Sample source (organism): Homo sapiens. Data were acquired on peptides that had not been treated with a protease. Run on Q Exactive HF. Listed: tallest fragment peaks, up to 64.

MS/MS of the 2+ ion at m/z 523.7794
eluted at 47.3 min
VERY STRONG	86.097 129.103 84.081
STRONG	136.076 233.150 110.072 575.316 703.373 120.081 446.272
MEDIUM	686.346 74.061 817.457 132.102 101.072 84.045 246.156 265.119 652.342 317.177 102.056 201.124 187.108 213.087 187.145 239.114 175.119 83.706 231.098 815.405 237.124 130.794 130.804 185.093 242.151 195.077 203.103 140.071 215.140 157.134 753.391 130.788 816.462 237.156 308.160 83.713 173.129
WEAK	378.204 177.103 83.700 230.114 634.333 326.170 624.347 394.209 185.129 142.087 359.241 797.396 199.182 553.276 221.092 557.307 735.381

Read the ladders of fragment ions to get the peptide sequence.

The precursor appears at m/z 523.7794 with charge 2+; its neutral mass is 1045.544 Da.

y ladder, starting at 19.018 for water plus a proton, read from the C-terminus:
y1 175.119: +156.101 = R
y2 246.156: +71.037 = A
y3 359.241: +113.085 = L/I
y4 446.272: +87.031 = S
y5 575.316: +129.044 = E
y6 703.373: +128.057 = Q
y7 816.462: +113.089 = L/I
From the last y ion to the whole peptide (MH+): 230.09 = a mass that would fit E + T, or M + V

From these steps alone: [230.09 Da]LQESLAR. Mass does not tell L from I, so L stands for either.

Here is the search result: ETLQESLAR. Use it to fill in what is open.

230.09: ET, 230.090 by calculation
Its calculated mass is 1045.540 Da, and the precursor gives 1045.544.

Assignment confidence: 0.99
What each peak is: 74.061 immonium T; 84.045 immonium E-18; 86.097 immonium L/I; 101.072 immonium Q; 102.056 a1; 175.119 y1; 203.103 a2; 213.087 b2-18; 231.098 b2; 246.156 y2; 326.170 b3-18; 359.241 y3; 446.272 y4; 557.307 y5-18; 575.316 y5; 686.346 y6-17; 703.373 y6; 816.462 y7